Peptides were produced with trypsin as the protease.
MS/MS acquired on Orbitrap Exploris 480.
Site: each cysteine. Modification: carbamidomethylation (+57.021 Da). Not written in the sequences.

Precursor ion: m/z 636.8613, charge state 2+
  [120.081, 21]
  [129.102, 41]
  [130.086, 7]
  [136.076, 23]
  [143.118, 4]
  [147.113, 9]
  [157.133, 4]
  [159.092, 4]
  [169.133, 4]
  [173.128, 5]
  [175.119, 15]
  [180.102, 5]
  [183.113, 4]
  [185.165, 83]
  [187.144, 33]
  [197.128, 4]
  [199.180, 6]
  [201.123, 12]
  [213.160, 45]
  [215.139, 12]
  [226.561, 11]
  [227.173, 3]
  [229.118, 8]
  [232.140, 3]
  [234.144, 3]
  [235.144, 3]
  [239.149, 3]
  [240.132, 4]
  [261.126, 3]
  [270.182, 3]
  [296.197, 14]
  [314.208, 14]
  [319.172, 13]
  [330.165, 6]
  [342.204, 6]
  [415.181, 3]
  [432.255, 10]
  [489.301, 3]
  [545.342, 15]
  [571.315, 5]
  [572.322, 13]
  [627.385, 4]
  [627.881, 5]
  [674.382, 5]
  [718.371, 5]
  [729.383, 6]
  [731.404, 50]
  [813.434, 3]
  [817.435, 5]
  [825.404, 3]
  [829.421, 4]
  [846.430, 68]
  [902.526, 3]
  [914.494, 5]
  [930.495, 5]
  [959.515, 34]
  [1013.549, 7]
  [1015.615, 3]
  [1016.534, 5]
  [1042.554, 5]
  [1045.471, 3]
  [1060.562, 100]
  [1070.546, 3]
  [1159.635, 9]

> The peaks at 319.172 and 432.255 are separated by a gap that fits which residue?
Difference 113.083, in line with leucine or isoleucine (L/I) (residue mass 113.084).

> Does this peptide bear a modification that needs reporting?
The answer is no.

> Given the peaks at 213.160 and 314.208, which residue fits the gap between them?
The match is threonine (T): gap 101.048, residue mass 101.048.

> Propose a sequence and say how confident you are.
IVTLDGELISGR
How sure: 0.99

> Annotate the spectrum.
{"y1": 175.119, "y2": 232.140, "y3": 319.172, "y4": 432.255, "y5": 545.342, "y6": 674.382, "y7": 731.404, "y8": 846.430, "y9": 959.515, "y10": 1060.562, "y11": 1159.635, "b2": 213.160, "b3": 314.208, "y10-H2O": 1042.554, "y11-H2O++": 571.315, "b3-H2O": 296.197, "a2": 185.165, "internal-VT-CO": 173.128, "internal-VT-H2O": 183.113, "internal-TL-CO": 187.144, "internal-TL-H2O": 197.128, "internal-LI-CO": 199.180, "internal-VT": 201.123, "internal-TL": 215.139, "internal-LI": 227.173, "internal-LD": 229.118, "internal-TLD": 330.165, "internal-LDGE": 415.181}

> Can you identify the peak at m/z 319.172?
At m/z 319.172: y3, corresponding to the last 3 residues (SGR), charge 1+.

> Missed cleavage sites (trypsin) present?
No, none.

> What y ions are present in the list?
y1, y2, y3, y4, y5, y6, y7, y8, y9, y10 and y11.